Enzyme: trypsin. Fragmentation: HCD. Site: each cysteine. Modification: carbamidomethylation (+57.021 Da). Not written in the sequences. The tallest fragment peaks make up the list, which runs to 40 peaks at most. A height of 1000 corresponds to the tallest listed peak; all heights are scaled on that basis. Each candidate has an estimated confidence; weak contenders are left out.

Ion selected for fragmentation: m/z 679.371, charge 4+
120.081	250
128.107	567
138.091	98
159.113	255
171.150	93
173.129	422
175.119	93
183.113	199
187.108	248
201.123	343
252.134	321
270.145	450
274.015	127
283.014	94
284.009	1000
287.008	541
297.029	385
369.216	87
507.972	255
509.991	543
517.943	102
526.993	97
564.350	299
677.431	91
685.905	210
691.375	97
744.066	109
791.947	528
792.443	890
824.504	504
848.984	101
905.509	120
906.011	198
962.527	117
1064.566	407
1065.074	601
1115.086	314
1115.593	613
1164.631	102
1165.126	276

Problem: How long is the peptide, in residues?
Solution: It contains 23 residues.

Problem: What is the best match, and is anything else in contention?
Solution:
  VTSVVTGFNNLPDRFKDFLLYLR [0.99]

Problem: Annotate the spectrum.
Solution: 792.443 (y12++ isotope), 1115.593 (b11-NH3), 1065.074 (y17++ isotope), 791.947 (y12++), 824.504 (y6), 270.145 (b3-H2O), 173.129 (a2), 1064.566 (y17++), 201.123 (b2), 1115.086 (y18++), 564.350 (y4), 1165.126 (y19++ isotope), 159.113 (SV-CO internal), 120.081 (immonium F), 187.108 (SV internal), 685.905 (y10++), 183.113 (b2-H2O), 906.011 (y14++ isotope), 905.509 (y14++), 962.527 (y15++), 1164.631 (y19++), 175.119 (y1), 677.431 (y5), 369.216 (b4-H2O)

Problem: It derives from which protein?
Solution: N-acetyllactosaminide beta-1,3-N-acetylglucosaminyltransferase 2 (B3GNT2, Q9NY97), residues 102 to 124.